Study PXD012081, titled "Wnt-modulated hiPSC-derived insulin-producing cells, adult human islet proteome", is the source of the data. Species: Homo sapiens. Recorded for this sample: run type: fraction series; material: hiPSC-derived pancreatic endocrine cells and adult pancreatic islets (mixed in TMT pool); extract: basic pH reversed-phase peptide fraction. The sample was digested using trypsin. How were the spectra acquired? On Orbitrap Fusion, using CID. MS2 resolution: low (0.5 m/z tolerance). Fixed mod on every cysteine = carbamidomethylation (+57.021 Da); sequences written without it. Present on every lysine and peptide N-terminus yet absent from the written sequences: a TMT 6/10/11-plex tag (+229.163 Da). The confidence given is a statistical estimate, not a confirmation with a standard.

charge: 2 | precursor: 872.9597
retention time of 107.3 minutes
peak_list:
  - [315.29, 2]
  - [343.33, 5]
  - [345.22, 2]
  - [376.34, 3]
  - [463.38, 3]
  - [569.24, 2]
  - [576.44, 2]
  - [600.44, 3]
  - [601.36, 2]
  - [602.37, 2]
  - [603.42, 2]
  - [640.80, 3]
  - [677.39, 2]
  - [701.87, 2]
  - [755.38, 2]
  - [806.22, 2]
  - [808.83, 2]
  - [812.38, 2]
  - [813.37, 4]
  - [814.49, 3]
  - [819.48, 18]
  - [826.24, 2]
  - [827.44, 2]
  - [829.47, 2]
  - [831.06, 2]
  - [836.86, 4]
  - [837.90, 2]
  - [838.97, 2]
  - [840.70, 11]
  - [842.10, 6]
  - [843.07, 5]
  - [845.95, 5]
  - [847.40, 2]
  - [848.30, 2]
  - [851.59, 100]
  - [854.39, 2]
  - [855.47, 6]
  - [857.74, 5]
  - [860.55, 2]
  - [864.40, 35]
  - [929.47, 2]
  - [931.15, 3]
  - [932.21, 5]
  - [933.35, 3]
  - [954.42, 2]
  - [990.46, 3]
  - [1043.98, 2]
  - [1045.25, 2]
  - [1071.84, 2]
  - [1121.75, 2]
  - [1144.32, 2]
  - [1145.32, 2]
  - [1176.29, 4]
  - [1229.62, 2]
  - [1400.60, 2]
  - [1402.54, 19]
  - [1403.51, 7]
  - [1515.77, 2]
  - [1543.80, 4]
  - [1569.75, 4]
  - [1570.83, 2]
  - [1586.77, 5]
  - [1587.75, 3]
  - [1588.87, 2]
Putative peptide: LPEGEALQCLTER, 0.95
Modified residues: only the fixed ones; Share of listed intensity explained: 12%; Backbone bonds with an ion: 4 of 12; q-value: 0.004; Precursor neutral mass: 1743.905 Da; Residues the ladder does not order: P2-E3, G4-E5, A6-L7, Q8-R13
Identified fragments: {"343.33": "b1", "701.87": "y12^2", "806.22": "y6", "990.46": "y8", "1176.29": "y10", "1402.54": "y12", "1403.51": "y12 iso1"}